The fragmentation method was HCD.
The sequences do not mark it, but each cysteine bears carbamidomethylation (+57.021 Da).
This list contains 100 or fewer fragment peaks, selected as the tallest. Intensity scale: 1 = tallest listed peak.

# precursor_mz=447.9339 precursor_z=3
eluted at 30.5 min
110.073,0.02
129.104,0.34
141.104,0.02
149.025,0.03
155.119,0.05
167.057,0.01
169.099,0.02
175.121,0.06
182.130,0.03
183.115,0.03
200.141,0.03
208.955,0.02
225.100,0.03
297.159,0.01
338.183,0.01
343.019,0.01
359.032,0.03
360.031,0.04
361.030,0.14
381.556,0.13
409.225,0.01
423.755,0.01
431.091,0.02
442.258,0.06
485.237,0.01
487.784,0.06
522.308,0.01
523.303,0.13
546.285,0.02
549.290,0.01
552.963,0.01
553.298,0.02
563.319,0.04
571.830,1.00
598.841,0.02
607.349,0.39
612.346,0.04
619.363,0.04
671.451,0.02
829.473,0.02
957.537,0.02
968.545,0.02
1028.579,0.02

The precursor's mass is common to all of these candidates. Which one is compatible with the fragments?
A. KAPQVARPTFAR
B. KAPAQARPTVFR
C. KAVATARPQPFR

Chosen: B (KAPAQARPTVFR).

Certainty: 0.99
Marked peaks:
175.121: y1
522.308: y4
619.363: y5
423.755: y7++
487.784: y8++
523.303: y9++
571.830: y10++
381.556: y10+++
607.349: y11++
200.141: b2
829.473: y7-NH3
957.537: y8-NH3
1028.579: y9-NH3
563.319: y10-NH3++
598.841: y11-NH3++
182.130: b2-H2O
183.115: b2-NH3
442.258: prec-NH3+++
141.104: internal AP-CO
169.099: internal AP
297.159: internal PAQ